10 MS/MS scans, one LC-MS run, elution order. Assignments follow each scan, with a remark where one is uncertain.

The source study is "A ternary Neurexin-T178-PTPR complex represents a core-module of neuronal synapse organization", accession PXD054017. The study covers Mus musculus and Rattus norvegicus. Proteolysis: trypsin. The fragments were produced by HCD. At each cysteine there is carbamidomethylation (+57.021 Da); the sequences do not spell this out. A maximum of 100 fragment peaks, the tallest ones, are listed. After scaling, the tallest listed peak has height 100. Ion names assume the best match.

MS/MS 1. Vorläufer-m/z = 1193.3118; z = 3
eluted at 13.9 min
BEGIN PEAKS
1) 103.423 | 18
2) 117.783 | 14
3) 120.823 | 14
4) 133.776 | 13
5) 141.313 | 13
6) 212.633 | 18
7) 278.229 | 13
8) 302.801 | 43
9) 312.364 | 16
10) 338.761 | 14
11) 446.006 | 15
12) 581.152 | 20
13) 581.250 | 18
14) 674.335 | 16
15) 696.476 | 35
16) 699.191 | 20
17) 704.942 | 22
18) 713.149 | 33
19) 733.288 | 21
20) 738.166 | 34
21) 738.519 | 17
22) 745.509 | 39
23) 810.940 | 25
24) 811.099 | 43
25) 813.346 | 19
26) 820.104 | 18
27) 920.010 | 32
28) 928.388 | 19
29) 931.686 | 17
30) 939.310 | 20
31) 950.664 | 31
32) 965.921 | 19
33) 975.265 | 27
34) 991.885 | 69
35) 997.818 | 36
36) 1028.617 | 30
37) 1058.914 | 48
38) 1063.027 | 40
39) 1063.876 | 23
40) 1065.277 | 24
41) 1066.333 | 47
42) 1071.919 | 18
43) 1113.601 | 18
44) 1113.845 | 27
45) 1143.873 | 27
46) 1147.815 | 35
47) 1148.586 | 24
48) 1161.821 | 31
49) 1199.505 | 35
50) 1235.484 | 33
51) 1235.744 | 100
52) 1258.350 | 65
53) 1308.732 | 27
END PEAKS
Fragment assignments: nothing assigned
Proposed sequence: no peptide assigned

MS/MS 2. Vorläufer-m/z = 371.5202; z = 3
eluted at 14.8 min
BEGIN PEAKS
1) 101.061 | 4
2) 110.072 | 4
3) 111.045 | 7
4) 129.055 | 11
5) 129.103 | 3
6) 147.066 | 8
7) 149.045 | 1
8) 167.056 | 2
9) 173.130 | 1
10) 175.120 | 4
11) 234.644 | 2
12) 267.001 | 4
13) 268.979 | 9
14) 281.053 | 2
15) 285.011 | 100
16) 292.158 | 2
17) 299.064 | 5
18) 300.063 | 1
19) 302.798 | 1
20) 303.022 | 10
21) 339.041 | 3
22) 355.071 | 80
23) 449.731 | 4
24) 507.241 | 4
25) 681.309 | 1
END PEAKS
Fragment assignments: 175.12 is y1 | 234.64 is y3²⁺ | 292.16 is y4²⁺ | 449.73 is y7²⁺ | 507.24 is y8²⁺ | 681.31 is y5-NH3 | 110.07 is imm. H
Proposed sequence: VDSIDDRHR (confidence 0.85)
Calculated monoisotopic mass: 1111.5370 Da
Bonds covered: 5 of 8

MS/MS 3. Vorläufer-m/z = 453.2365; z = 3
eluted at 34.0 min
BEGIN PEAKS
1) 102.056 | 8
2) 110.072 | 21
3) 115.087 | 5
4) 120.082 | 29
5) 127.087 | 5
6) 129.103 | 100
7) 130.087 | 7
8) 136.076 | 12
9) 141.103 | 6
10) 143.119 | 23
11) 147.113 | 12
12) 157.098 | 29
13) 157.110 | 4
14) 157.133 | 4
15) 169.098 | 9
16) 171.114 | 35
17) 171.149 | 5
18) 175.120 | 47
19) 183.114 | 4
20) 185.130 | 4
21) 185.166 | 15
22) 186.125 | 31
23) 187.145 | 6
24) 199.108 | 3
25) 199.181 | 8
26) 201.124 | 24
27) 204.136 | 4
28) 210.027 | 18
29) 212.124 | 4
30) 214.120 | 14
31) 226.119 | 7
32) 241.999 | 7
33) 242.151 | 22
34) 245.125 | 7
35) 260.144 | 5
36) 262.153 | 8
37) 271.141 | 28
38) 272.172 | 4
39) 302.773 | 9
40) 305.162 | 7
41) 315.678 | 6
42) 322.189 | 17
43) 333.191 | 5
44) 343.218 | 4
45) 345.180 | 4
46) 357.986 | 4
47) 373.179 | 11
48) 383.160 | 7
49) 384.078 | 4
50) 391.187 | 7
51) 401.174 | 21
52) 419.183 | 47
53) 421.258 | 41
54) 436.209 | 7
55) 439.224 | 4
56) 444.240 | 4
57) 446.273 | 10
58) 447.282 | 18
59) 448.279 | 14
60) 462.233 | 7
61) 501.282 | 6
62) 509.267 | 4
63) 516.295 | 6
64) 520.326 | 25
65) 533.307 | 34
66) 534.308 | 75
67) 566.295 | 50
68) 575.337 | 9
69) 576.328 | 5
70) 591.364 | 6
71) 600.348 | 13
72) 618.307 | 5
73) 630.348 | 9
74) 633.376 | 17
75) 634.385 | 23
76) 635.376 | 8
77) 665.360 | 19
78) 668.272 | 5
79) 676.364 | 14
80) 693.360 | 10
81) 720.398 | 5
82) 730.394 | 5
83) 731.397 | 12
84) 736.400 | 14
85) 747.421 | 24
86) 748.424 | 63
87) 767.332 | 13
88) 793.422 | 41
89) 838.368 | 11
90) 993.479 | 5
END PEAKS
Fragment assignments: 175.12 is y1 | 322.19 is y2 | 421.26 is y3 | 520.33 is y4 | 591.36 is y5 | 157.10 is b2 | 767.33 is b8 | 838.37 is b9 | 157.11 is y1-H2O | 305.16 is y2-NH3 | 129.10 is a2 | 102.06 is imm. E | 110.07 is imm. H | 120.08 is imm. F
Proposed sequence: VGAHGSEEAVVFR (confidence 0.95)
Calculated monoisotopic mass: 1356.6786 Da
Bonds covered: 6 of 12
Taxon: Rattus norvegicus
Apparently also in the isolation window: LGAVGGTGFK/2 at m/z 453.76, with 147.11 is y1 | 171.11 is b2 | 242.15 is b3 | 566.30 is y6 | 665.36 is y7 | 736.40 is y8 | 793.42 is y9

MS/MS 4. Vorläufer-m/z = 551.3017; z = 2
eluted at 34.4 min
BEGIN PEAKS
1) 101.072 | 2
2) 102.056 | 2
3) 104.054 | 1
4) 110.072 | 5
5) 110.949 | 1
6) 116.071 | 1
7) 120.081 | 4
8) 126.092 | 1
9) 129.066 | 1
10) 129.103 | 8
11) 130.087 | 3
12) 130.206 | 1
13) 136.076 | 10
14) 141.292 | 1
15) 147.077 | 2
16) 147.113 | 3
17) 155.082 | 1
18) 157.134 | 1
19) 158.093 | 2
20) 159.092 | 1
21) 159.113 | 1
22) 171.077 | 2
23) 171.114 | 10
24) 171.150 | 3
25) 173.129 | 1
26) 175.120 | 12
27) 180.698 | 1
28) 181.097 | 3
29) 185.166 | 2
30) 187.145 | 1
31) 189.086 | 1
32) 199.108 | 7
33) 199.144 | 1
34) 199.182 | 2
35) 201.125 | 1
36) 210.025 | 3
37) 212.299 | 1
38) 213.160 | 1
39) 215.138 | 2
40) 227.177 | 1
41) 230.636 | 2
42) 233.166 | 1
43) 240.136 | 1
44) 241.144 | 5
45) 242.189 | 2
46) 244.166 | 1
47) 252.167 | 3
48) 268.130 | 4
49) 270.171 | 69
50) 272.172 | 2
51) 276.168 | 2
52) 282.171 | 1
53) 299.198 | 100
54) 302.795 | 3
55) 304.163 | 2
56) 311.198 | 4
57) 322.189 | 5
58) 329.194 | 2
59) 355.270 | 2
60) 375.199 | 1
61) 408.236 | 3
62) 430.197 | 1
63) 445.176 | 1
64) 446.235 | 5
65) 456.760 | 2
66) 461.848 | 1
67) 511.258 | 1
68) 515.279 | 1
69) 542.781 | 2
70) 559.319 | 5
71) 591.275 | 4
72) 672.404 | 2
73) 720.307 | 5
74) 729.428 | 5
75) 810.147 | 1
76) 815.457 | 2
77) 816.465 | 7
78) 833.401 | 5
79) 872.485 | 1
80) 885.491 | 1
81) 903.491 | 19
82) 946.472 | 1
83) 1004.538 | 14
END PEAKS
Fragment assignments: nothing assigned
Proposed sequence: not identified

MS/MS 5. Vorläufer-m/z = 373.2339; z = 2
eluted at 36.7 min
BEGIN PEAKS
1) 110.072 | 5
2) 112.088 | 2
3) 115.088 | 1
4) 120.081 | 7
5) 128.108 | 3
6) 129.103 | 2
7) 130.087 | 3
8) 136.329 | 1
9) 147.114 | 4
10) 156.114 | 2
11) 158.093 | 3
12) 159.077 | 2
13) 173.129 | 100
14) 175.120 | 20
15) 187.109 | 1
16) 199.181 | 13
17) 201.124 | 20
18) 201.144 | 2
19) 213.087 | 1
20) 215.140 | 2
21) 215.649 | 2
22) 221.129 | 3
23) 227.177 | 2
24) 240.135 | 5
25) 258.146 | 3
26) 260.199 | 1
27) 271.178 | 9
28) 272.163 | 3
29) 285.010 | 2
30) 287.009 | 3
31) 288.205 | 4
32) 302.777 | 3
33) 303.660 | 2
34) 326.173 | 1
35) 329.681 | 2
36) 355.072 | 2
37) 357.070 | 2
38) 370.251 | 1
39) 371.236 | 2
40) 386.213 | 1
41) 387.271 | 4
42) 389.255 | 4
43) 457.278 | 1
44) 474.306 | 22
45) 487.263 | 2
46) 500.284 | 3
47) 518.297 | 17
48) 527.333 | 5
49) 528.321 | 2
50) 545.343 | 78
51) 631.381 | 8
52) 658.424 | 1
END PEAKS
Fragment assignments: 175.12 is y1 | 288.21 is y2 | 387.27 is y3 | 474.31 is y4 | 545.34 is y5 | 658.42 is y6 | 201.12 is b2 | 272.16 is b3 | 158.09 is y1-NH3 | 271.18 is y2-NH3 | 457.28 is y4-NH3 | 527.33 is y5-H2O | 528.32 is y5-NH3 | 173.13 is a2 | 159.08 is internal AS | 187.11 is internal SV | 240.14 is internal ASV-H2O | 258.15 is internal ASV | 112.09 is imm. R-NH3
Proposed sequence: SLASVIR (confidence 0.95)
Calculated monoisotopic mass: 744.4494 Da
Bonds covered: 6 of 6

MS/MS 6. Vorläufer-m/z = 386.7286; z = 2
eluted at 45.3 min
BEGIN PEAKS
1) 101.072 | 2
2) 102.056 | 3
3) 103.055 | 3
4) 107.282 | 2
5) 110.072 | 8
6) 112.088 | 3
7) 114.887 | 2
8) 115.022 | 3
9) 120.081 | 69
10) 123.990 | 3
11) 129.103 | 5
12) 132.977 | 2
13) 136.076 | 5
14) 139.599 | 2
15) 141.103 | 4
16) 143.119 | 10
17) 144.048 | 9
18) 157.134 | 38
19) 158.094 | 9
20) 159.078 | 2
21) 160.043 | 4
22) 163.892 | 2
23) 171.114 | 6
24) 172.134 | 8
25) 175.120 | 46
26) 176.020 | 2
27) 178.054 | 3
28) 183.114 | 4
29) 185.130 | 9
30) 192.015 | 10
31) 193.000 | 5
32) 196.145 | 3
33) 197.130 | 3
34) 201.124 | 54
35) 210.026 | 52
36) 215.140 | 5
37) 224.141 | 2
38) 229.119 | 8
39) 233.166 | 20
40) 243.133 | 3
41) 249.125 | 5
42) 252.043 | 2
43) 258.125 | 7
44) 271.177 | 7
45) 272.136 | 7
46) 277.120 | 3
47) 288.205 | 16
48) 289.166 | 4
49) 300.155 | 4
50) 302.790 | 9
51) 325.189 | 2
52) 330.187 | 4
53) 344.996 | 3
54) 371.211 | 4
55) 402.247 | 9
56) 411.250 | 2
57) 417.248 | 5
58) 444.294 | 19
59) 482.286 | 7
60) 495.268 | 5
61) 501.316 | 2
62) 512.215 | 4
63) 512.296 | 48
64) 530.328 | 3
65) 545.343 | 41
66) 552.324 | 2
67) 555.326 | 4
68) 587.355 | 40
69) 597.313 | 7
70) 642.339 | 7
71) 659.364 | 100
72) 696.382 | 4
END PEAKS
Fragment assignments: nothing assigned
Proposed sequence: no reliable match

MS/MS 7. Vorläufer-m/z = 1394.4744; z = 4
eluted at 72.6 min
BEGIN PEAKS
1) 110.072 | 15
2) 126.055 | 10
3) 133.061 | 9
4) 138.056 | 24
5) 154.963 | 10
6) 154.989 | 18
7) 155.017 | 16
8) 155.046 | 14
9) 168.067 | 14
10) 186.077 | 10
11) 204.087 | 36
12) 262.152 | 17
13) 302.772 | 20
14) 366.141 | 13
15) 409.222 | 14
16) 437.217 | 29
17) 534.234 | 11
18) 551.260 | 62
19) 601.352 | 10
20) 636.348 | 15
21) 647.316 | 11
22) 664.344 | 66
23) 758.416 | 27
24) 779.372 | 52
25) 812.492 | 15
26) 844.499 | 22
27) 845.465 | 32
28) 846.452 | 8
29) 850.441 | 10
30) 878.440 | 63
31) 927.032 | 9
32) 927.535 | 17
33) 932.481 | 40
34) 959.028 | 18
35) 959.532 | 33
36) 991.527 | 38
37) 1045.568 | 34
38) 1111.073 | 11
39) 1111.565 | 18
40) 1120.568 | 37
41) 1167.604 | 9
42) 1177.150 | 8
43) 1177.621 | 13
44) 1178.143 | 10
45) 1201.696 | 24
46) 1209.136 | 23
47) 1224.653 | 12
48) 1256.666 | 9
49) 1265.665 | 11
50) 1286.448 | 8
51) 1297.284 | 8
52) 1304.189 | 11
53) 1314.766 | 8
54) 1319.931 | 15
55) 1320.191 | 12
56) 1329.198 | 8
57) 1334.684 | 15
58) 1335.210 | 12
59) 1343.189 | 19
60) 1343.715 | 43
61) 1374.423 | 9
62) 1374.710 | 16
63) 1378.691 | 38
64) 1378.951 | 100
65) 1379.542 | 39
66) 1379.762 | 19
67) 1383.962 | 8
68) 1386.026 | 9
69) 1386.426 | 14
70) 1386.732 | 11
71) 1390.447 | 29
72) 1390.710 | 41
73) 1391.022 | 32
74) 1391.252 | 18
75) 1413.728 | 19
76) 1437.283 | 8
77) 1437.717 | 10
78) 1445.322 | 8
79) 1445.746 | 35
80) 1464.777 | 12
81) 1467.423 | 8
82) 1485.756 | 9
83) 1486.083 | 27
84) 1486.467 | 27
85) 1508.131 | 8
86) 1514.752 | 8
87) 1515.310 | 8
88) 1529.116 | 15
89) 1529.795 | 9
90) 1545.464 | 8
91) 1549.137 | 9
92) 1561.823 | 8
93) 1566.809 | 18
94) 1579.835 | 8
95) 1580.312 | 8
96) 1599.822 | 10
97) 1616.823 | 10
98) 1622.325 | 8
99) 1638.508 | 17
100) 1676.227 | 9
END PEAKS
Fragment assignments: nothing assigned
Proposed sequence: unassigned

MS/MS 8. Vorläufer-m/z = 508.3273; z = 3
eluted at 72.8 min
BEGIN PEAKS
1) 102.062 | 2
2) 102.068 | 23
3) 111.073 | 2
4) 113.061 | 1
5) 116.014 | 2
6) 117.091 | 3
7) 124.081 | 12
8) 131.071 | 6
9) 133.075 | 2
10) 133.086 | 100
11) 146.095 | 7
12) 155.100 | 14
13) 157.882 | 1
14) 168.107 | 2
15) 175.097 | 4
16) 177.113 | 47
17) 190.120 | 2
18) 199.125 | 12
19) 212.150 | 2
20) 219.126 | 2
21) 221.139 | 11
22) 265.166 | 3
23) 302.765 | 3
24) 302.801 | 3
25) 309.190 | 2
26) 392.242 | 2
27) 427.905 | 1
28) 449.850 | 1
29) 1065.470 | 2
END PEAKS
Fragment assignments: nothing assigned
Proposed sequence: not identified

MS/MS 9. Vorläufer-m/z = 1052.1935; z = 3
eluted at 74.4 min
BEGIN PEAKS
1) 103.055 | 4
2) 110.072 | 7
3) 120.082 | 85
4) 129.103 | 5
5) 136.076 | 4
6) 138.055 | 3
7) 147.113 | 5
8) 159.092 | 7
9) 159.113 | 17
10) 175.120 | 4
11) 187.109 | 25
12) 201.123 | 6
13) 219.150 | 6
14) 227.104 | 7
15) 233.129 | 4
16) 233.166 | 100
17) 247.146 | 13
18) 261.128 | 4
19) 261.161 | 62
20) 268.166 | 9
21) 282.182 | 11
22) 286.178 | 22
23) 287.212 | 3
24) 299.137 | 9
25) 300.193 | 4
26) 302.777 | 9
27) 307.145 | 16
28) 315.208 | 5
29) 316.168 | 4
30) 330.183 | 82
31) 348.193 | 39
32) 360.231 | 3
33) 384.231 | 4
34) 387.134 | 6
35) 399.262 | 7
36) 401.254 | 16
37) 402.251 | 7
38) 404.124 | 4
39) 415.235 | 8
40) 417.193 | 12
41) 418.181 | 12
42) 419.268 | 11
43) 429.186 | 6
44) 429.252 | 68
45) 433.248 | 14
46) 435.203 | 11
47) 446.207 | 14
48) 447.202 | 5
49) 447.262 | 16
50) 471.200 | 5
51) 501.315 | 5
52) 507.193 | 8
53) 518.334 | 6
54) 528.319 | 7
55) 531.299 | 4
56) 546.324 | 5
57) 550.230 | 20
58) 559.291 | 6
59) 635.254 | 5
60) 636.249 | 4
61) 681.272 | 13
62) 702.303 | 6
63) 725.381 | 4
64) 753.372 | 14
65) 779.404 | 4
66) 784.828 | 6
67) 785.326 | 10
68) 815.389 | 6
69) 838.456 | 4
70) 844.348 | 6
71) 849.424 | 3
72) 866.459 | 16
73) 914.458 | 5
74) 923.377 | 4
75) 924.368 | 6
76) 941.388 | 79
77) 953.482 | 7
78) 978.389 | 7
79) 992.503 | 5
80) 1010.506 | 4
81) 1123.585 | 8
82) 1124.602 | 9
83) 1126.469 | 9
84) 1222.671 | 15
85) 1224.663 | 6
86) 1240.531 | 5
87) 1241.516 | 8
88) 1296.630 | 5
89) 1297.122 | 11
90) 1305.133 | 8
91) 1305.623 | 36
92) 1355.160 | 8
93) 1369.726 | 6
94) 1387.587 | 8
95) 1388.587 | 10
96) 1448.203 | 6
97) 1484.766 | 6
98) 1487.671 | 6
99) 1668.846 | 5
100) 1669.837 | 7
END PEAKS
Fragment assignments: 147.11 is y1 | 307.15 is y2 | 435.20 is y3 | 550.23 is y4 | 681.27 is y5 | 941.39 is y7 | 471.20 is y7²⁺ | 1126.47 is y9 | 1387.59 is y11 | 1305.13 is y23²⁺ | 261.16 is b2 | 348.19 is b3 | 447.26 is b4 | 129.10 is y1-H2O | 417.19 is y3-H2O | 418.18 is y3-NH3 | 923.38 is y7-H2O | 924.37 is y7-NH3 | 330.18 is b3-H2O | 429.25 is b4-H2O | 528.32 is b5-H2O | 233.17 is a2 | 419.27 is a4 | 159.11 is internal SV-CO | 187.11 is internal SV | 201.12 is internal IS | 219.15 is internal VF-CO | 247.15 is internal VF | 268.17 is internal SVV-H2O | 282.18 is internal ISV-H2O | 286.18 is internal SVV | 299.14 is internal PSN | 300.19 is internal ISV | 360.23 is internal LVF | 399.26 is internal ISVV | 404.12 is internal DQC | 446.21 is internal PSNF | 447.20 is internal FNGQ | 507.19 is internal PYMD | 559.29 is internal PSNFI | 635.25 is internal PYMDQ | 110.07 is imm. H | 120.08 is imm. F | 136.08 is imm. Y | 1388.59 is y11 13C
Proposed sequence: FISVVPSNFIGHLSGLVFNGQPYMDQCK (confidence 0.99)
Calculated monoisotopic mass: 3153.5416 Da
Bonds covered: 12 of 27

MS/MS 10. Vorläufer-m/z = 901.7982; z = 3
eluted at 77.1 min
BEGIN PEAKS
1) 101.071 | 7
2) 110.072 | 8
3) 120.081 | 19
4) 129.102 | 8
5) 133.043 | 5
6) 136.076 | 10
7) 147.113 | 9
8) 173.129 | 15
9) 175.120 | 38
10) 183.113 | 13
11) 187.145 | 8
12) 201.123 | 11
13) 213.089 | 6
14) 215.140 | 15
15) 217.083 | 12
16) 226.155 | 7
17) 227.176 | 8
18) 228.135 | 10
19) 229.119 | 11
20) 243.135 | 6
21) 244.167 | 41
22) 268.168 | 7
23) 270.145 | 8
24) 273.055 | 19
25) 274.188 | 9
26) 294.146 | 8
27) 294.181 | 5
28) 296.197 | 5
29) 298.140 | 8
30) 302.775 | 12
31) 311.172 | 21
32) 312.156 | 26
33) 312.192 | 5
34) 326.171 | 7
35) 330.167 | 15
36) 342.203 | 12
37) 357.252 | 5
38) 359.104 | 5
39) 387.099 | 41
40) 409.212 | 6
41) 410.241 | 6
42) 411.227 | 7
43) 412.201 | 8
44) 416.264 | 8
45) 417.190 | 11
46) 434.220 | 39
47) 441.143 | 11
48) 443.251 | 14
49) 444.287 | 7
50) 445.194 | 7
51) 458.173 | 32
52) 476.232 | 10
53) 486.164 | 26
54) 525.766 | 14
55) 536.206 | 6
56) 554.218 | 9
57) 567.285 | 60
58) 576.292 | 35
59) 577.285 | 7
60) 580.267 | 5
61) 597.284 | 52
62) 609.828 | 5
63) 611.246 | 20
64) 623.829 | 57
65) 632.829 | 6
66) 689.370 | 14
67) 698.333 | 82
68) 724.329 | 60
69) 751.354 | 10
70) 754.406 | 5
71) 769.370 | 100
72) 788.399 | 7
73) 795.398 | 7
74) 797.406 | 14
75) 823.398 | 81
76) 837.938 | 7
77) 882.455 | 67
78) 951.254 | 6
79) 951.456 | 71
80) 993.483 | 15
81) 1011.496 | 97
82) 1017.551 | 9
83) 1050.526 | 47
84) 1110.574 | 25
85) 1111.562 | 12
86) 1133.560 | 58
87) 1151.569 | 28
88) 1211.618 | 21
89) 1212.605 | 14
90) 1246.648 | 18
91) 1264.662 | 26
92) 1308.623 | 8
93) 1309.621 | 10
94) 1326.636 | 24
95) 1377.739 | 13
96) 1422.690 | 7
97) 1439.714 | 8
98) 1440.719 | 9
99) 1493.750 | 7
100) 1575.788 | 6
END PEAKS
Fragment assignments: nothing assigned
Proposed sequence: no confident match